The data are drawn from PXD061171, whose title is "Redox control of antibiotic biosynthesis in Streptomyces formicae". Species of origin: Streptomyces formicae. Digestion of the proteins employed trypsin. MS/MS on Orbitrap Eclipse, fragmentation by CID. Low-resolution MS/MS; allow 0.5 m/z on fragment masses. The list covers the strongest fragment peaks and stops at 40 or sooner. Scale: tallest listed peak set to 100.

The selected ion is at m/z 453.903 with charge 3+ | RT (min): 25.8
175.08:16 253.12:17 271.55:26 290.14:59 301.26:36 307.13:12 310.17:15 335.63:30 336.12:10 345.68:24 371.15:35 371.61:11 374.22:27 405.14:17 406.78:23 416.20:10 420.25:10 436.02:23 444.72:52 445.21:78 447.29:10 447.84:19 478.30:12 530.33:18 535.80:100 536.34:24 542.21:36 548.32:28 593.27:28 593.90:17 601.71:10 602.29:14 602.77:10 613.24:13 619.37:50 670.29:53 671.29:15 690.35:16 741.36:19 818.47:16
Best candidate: [TMTpro]-AATAAGAHDDR
Confidence: almost certain
Close rivals: none in contention
Modifications: a TMTpro tag on the N-terminus
Elemental formula: C49[13C]7H91N17[15N]2O20
Calculated mass: 1358.6863 Da
Explained intensity: 66%
Organism: Streptomyces formicae
Order taken from the database: A1-A2
Ion assignments:
m/z 175.08: y1
m/z 271.55: y8+++ or y4++
m/z 290.14: y2
m/z 307.13: y5++
m/z 335.63: y6++
m/z 345.68: b5++
m/z 371.15: y7++
m/z 374.22: b6++
m/z 405.14: y3
m/z 406.78: y8++
m/z 447.29: b2
m/z 478.30: b8++
m/z 530.33: b3-H2O
m/z 535.80: b9++
m/z 542.21: y4
m/z 548.32: b3
m/z 593.27: b10++
m/z 613.24: y5
m/z 619.37: b4
m/z 670.29: y6
m/z 671.29: y6 isotope
m/z 690.35: b5
m/z 741.36: y7
m/z 818.47: b7